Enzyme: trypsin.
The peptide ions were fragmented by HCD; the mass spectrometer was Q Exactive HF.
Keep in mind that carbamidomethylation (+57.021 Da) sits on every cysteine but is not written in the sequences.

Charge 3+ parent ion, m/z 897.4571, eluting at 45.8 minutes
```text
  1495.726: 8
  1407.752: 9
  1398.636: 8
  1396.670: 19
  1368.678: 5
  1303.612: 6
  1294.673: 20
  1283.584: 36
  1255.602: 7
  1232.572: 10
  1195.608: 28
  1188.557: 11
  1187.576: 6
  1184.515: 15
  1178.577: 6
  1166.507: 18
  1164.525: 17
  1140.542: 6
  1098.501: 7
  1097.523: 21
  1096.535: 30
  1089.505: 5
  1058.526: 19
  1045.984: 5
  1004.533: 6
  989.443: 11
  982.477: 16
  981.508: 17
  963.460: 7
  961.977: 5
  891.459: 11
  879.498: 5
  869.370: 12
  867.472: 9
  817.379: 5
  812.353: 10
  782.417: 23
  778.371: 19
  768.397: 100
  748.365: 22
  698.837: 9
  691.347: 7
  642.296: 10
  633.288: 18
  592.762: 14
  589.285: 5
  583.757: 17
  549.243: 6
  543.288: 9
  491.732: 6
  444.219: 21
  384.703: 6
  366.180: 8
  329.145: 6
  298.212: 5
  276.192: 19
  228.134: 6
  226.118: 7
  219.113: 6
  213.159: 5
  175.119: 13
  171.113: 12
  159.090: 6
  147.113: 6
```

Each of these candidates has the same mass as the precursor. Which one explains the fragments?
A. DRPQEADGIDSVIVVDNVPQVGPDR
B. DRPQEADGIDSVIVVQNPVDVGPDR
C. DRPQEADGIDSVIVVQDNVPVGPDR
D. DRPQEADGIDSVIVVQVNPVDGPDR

Option: A; peptide: DRPQEADGIDSVIVVDNVPQVGPDR.

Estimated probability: 0.90
Peak annotations:
mz,ion
175.119,y1
444.219,y4
543.288,y5
768.397,y7
384.703,y7²⁺
867.472,y8
981.508,y9
1096.535,y10
1195.608,y11
1294.673,y12
1407.752,y13
812.353,b7
869.370,b8
491.732,b9²⁺
549.243,b10²⁺
1184.515,b11
592.762,b11²⁺
1283.584,b12
642.296,b12²⁺
1396.670,b13
698.837,b13²⁺
1495.726,b14
748.365,b14²⁺
961.977,b18²⁺
1178.577,y11-NH3
1166.507,b11-H2O
583.757,b11-H2O²⁺
633.288,b12-H2O²⁺
1368.678,a13
171.113,int GI
213.159,int VI
226.118,int PQ
228.134,int QV
329.145,int QEA